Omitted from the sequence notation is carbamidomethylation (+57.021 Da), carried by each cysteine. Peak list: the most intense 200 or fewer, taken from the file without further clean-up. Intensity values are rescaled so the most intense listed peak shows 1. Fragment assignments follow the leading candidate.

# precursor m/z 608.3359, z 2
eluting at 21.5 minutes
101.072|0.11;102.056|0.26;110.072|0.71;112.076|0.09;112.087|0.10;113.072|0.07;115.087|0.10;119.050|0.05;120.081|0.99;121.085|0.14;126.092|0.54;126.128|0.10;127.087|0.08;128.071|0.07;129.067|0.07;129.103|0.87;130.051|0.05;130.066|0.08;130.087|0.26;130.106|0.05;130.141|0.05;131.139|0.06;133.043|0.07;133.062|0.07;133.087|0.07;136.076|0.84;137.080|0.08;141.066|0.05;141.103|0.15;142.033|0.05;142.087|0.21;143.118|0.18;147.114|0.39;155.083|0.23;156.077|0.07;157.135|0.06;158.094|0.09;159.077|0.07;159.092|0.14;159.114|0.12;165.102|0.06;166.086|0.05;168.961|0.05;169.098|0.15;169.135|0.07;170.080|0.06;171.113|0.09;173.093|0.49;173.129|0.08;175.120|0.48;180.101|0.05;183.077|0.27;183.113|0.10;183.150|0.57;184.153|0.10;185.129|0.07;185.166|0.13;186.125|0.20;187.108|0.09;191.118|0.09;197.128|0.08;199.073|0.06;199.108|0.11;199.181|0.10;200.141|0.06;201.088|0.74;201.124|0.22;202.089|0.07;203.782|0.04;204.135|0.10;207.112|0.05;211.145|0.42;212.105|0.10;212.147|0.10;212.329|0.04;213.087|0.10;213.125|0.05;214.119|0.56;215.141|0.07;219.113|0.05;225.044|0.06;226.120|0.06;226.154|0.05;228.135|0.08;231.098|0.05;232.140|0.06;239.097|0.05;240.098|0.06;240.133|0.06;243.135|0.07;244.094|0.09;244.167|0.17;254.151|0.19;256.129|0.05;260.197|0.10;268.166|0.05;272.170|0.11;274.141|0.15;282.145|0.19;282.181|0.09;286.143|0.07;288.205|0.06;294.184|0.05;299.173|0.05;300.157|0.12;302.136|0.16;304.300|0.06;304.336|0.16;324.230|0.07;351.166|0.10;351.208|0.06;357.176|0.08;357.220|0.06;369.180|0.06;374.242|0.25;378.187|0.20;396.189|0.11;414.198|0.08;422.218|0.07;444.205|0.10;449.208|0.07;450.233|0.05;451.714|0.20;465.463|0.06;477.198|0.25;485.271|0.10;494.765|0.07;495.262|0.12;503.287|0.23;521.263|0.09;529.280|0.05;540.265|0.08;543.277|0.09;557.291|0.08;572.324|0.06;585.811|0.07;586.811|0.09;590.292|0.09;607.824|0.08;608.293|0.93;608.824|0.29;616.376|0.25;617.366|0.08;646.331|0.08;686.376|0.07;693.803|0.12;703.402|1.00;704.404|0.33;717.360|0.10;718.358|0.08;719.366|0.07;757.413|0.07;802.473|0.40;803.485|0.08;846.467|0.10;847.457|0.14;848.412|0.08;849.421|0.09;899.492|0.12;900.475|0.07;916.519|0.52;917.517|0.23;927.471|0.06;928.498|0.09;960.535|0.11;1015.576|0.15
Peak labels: 147.114: y1; 260.197: y2; 374.242: y3; 503.287: y4; 616.376: y5; 703.402: y6; 802.473: y7; 916.519: y8; 1015.576: y9; 201.088: b2; 300.157: b3; 414.198: b4; 129.103: y1-18; 130.087: y1-17; 357.220: y3-17; 485.271: y4-18; 686.376: y6-17; 899.492: y8-17; 183.077: b2-18; 282.145: b3-18; 396.189: b4-18; 495.262: b5-18; 102.056: a1; 173.093: a2; 357.176: LEN internal; 444.205: SLEN internal; 202.089: b2 13C; 704.404: y6 13C; 803.485: y7 13C; 917.517: y8 13C
Match: EAVNVSLENLK
Conf.: 99%
Competing matches: none
Modifications: none
Molecular formula: C52H90N14O19
Precursor mass error: +5.4 ppm
Intensity explained: 31%
Bonds covered: 9 of 10
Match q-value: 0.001
Neutral mass: 1214.657 Da
Stretches of unproven order: E1-A2

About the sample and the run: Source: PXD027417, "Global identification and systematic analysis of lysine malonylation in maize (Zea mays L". The sample was sourced from Zea mays. Qualitative survey of lysine malonylation in maize young leaves. Leaf protein pooled from three plants was digested, fractionated and enriched with an anti-malonyllysine antibody, then analysed by LC-MS/MS to map malonylation sites; there is no comparison between conditions. Recorded for this sample: strain: Qingnong-11; material: young leaves; time: four-leaf stage; setting: greenhouse, 25 °C; extract: anti-malonyllysine antibody enrichment of tryptic peptides. The digest was prepared with trypsin. Which instrument and fragmentation? Q Exactive Plus and HCD.